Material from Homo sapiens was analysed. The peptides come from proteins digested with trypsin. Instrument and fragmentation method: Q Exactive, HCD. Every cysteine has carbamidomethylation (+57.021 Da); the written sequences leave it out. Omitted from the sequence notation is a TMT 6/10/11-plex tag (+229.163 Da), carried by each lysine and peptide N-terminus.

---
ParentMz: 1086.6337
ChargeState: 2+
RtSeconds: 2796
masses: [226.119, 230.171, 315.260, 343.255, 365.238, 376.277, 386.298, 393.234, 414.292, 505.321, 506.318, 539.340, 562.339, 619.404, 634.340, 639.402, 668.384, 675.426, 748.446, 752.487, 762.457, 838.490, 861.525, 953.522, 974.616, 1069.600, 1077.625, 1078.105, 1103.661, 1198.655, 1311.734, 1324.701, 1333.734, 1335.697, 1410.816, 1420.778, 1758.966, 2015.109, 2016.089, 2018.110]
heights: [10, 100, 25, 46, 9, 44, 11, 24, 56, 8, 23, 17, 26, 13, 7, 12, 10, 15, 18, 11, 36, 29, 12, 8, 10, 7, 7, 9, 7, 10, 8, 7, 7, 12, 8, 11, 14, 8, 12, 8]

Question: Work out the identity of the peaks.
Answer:
m/z 376.28: y1 +K
m/z 505.32: y2 +E
m/z 562.34: y3 +G
m/z 675.43: y4 +L
m/z 762.46: y5 +S
m/z 861.53: y6 +V
m/z 974.62: y7 +L
m/z 1103.66: y8 +E
m/z 1333.73: y10 +TE
m/z 1420.78: y11 +S
m/z 1758.97: y14 +PQL
m/z 343.26: b1 +I
m/z 414.29: b2 +A
m/z 639.40: b4 +PQ
m/z 752.49: b5 +L
m/z 1069.60: b8 +STE
m/z 1198.66: b9 +E
m/z 1311.73: b10 +L
m/z 1410.82: b11 +V
m/z 315.26: a1
m/z 386.30: a2
m/z 1077.63: parent-H2O(2+)
m/z 1078.11: parent-NH3(2+)
m/z 226.12: internal PQ
m/z 230.17: cleaved tag

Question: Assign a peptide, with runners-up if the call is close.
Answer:
- IAPQLSTEELVSLGEK	99%

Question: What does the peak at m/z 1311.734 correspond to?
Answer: m/z 1311.734, ion b10, the first 10 residues (IAPQLSTEEL), charge 1+.